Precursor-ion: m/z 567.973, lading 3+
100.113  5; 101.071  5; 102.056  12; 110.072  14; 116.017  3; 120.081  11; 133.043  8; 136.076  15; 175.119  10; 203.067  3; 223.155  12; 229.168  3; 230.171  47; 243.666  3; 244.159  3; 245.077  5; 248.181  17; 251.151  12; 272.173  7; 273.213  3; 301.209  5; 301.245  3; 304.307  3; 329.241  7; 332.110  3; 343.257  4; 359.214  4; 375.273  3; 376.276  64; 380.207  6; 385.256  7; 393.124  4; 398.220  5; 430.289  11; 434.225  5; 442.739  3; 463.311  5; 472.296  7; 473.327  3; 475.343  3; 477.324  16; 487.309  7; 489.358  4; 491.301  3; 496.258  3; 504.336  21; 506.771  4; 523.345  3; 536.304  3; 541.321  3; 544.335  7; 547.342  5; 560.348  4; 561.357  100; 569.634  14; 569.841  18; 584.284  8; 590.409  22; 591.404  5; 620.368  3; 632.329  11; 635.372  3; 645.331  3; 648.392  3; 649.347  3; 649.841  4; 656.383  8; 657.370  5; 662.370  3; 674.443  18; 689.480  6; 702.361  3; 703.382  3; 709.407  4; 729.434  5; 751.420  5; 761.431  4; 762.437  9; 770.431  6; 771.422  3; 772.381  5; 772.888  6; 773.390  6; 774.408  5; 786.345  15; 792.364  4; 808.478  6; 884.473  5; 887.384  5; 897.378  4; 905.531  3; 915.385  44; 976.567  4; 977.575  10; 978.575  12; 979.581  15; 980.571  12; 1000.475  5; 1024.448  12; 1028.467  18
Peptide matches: {"HIFGESDELIGQK[TMT6plex]": "99%"}
Modifications: a TMT 6/10/11-plex tag on K13
Chemical formula: C73[13C]4H121N18[15N]O24
Intensity explained: 50%
Cleavages seen: 9 of 12
Residues whose order the peaks leave open: H1-I2, G4-E5, S6-D7
Assignments:
561.357 → y3
376.276 → y1
230.171 → cleaved tag
915.385 → b8
504.336 → y2
1028.467 → b9
674.443 → y4
786.345 → b7
110.072 → immonium H
102.056 → immonium E
251.151 → b2
223.155 → a2
120.081 → immonium F
584.284 → b5
487.309 → y2-NH3
544.335 → y3-NH3
380.207 → b3-H2O
101.071 → immonium Q
1000.475 → a9
398.220 → b3
245.077 → DE internal
774.408 → y12-NH3^2
897.378 → b8-H2O
244.159 → y2-NH3^2
203.067 → SD internal
332.110 → ESD internal

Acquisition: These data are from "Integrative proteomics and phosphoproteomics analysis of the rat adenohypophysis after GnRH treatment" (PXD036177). Sample organism: Rattus norvegicus. The sample: material: adenohypophysis; multiplexed conditions: negative control and GnRH (gonadorelin) treated. For digestion, trypsin was used. Tandem mass spectra were obtained on Q Exactive HF by means of HCD fragmentation.